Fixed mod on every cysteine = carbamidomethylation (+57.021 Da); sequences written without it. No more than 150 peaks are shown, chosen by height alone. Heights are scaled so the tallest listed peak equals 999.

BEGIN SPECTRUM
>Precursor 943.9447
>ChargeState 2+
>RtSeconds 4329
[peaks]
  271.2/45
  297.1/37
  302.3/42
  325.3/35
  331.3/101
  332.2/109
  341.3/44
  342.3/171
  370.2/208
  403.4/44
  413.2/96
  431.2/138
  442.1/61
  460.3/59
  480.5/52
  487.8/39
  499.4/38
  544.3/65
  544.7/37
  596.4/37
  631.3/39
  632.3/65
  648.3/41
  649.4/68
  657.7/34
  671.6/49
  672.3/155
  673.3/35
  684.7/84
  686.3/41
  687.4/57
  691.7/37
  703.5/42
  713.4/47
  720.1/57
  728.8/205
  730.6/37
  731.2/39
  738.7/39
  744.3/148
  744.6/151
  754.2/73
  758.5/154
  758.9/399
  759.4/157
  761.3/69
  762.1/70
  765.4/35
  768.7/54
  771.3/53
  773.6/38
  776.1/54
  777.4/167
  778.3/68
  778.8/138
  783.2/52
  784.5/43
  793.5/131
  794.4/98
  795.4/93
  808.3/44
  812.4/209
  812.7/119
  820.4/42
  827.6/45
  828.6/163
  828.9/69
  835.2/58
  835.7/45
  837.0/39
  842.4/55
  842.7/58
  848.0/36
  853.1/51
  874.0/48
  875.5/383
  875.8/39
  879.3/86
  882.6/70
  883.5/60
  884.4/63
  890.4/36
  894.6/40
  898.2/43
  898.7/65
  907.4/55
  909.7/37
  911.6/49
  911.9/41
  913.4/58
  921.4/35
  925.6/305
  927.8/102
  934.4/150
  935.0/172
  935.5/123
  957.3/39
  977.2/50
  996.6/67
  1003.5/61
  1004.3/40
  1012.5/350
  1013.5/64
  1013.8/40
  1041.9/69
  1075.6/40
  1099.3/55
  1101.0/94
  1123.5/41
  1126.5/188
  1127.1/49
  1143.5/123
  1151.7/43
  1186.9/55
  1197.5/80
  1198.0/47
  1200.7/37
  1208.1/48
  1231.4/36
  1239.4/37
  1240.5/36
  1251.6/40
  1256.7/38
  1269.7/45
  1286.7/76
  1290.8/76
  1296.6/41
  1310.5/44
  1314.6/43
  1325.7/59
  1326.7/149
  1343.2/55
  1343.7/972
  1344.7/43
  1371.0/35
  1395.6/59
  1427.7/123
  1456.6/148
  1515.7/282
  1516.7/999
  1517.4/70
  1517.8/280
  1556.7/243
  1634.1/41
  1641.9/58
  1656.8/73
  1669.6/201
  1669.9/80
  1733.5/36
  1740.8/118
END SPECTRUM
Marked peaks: 331.3 y3 | 413.2 b4-H2O | 431.2 b4 | 460.3 y4 | 544.3 b5 | 672.3 y12 2+ | 687.4 y6 | 728.8 y13 2+ | 744.6 y7 | 761.3 b7 | 778.8 b14 2+ | 793.5 y14 2+ | 875.5 y8 | 935.0 precursor-H2O 2+ | 1012.5 y9 | 1013.5 y9 13C | 1126.5 y10 or b10-NH3 | 1143.5 b10 | 1296.6 b12-H2O | 1314.6 b12 | 1325.7 y12-H2O | 1326.7 y12-NH3 | 1343.7 y12 | 1344.7 y12 13C | 1427.7 b13 | 1456.6 y13 | 1556.7 b14 | 1656.8 y15 | 1669.6 b15 | 1740.8 b16
Assignment: VMAEIGCNHMGNLEIAK 99%
Elemental formula: C78H131N23O25S3
Mass error: -5.3 ppm
Matched intensity: 34%
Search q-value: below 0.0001
From protein: PseI/NeuA/B-like domain-containing protein (AB1Y20_020291, A0AB34JWN8)
Taxon: Prymnesium parvum

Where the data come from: Source organism: Prymnesium parvum. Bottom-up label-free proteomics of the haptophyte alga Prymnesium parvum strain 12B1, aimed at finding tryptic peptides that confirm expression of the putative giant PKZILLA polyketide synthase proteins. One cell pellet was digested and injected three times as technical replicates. The sample: strain: 12B1; material: lyophilized cell pellet; extract: tryptic peptides (urea/SDS lysate). Proteins were proteolysed with trypsin. These are CID spectra acquired on Orbitrap Fusion. MS2 resolution: low (0.5 m/z tolerance).